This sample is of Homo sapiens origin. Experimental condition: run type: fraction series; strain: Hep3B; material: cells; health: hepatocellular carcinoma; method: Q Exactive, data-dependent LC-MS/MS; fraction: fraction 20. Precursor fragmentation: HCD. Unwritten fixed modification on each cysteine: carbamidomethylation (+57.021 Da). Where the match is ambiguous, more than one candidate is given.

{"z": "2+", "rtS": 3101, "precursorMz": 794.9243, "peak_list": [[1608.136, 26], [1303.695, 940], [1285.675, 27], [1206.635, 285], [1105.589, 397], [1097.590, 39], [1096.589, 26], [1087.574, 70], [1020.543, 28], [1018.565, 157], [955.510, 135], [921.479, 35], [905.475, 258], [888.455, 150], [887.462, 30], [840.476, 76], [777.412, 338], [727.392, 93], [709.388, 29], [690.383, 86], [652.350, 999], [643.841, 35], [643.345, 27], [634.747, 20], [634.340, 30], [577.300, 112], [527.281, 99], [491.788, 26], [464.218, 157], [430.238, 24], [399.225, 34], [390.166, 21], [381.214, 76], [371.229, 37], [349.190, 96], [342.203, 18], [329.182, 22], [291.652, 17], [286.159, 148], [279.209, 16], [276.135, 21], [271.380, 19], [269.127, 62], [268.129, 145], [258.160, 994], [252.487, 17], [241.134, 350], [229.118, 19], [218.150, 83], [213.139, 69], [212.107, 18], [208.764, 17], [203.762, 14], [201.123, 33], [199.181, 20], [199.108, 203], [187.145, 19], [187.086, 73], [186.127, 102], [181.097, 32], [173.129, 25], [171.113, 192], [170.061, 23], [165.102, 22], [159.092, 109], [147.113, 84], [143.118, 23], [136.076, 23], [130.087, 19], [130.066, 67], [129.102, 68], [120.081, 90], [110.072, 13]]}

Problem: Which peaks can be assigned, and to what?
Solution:
- 147.113: y(1) +K
- 218.150: y(2) +A
- 349.190: y(3) +M
- 464.218: y(4) +D
- 577.300: y(5) +I
- 690.383: y(6) +L
- 777.412: y(7) +S
- 905.475: y(8) +Q
- 1018.565: y(9) +L
- 1105.589: y(10) +S
- 1206.635: y(11) +T
- 1303.695: y(12) +P
- 652.350: y(12)++
- 286.159: b(2) +WV
- 129.102: y(1)-H2O
- 130.087: y(1)-NH3
- 201.123: y(2)-NH3
- 887.462: y(8)-H2O
- 888.455: y(8)-NH3
- 1087.574: y(10)-H2O
- 1285.675: y(12)-H2O
- 643.345: y(12)-H2O++
- 643.841: y(12)-NH3++
- 258.160: a(2)
- 171.113: int(PT-CO)
- 181.097: int(PT-H2O)
- 199.108: int(PT)
- 229.118: int(ID)
- 329.182: int(SLQ)
- 342.203: int(LID)
- 399.225: int(PTSL)
- 527.281: int(PTSLQ)
- 159.092: W immonium

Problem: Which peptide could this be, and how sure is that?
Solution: WVPTSLQSLIDMAK 99%

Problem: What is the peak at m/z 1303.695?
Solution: m/z 1303.695: y(12), the last 12 residues (PTSLQSLIDMAK), charge 1+.

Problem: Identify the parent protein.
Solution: Tuftelin-interacting protein 11 (TFIP11, Q9UBB9), residues 824 to 837.